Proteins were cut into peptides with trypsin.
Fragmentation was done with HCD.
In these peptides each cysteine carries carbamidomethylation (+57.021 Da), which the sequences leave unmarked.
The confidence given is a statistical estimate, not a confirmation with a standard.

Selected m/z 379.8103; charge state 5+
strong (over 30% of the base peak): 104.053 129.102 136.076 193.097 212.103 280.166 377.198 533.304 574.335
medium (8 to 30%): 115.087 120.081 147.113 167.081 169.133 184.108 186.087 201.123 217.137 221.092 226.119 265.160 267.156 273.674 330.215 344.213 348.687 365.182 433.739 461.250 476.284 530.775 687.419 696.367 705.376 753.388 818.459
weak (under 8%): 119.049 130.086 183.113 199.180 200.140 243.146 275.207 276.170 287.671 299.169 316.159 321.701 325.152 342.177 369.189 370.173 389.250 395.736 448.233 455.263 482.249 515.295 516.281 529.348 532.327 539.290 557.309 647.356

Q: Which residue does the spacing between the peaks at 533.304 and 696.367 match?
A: For a gap of 163.063, the match is tyrosine (Y), with residue mass 163.063.

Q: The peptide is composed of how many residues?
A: A total of 17 residues.

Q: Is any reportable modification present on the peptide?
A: Negative.

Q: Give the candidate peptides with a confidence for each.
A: FKGQILMPNIGYGSNKK [almost certain, 99%]

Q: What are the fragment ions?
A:
104.053,immonium M
120.081,immonium F
129.102,y1-H2O
130.086,y1-NH3
136.076,immonium Y
147.113,y1
184.108,int. PN-CO
186.087,int. GQ
193.097,int. GY-CO
212.103,int. PN
221.092,int. GY
243.146,int. NK
267.156,y5^2
275.207,y2
276.170,b2
287.671,b5^2
299.169,int. GQI
344.213,b6^2
348.687,y6^2
377.198,y7^2
389.250,y3
433.739,y8^2
461.250,b4
476.284,y4
482.249,y9-NH3^2
515.295,y5-H2O
516.281,y5-NH3
530.775,y10-NH3^2
533.304,y5
539.290,y10^2
557.309,b5-NH3
574.335,b5
687.419,b6
696.367,y6
753.388,y7
818.459,b7